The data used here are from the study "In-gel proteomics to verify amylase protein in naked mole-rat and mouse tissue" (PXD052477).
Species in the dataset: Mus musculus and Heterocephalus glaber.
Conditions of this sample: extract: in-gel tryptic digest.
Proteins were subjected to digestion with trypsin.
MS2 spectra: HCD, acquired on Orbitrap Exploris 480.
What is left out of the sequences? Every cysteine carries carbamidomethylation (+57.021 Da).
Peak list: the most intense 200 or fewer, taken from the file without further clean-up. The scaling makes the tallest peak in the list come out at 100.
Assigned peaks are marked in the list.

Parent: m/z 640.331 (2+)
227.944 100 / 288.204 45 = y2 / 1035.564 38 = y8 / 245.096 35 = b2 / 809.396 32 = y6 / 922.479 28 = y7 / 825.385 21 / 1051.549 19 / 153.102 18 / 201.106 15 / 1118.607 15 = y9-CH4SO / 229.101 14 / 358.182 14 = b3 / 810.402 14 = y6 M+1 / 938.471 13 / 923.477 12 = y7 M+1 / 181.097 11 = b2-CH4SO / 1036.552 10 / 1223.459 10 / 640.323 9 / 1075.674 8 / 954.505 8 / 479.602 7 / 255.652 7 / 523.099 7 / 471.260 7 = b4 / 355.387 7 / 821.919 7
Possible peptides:
1) PM[+15.9949]ILGYWDLR | fairly confident, 90%
Modifications: oxidation on M2; Chemical formula: C60H90N14O15S; Bonds covered: 4 of 9; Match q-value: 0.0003; Species: Heterocephalus glaber; Neutral mass: 1278.647 Da; Order not shown by the fragments: P1-M2, G5-D8, L9-R10